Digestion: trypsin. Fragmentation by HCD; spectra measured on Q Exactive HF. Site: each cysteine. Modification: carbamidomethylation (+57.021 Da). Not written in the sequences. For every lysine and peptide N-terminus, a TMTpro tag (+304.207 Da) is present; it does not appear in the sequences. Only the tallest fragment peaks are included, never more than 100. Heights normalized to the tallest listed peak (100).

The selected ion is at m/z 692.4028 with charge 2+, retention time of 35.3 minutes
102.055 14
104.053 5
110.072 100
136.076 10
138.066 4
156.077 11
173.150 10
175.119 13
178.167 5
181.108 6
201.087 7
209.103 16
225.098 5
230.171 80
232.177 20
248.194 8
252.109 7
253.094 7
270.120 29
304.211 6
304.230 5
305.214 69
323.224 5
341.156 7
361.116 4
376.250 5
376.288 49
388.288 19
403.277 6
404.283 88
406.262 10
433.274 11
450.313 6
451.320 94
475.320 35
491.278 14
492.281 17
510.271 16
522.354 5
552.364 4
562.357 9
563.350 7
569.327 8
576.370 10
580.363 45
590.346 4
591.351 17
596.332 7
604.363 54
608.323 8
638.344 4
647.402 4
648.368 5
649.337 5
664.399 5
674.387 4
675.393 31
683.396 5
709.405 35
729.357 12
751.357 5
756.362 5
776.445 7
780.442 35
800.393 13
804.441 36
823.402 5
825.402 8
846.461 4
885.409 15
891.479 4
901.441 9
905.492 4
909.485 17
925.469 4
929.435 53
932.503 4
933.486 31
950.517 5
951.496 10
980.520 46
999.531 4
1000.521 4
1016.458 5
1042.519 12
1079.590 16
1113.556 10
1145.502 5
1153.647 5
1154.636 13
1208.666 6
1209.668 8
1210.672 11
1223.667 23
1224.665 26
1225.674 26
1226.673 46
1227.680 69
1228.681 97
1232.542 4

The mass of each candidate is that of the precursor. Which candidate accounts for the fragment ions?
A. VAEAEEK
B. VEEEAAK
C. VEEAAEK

A, namely VAEAEEK.

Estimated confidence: 99%
Fragment annotation: {"451.32": "y1", "404.28": "b1", "305.21": "intact tag", "604.36": "b3", "376.29": "a1", "980.52": "y6", "580.36": "y2", "804.44": "b5", "709.41": "y3", "475.32": "b2", "780.44": "y4", "675.39": "b4", "933.49": "b6", "909.49": "y5", "102.06": "immonium E", "576.37": "a3", "562.36": "y2-18", "776.45": "a5", "683.40": "parent-18^2", "891.48": "y5-18", "905.49": "a6", "647.40": "a4"}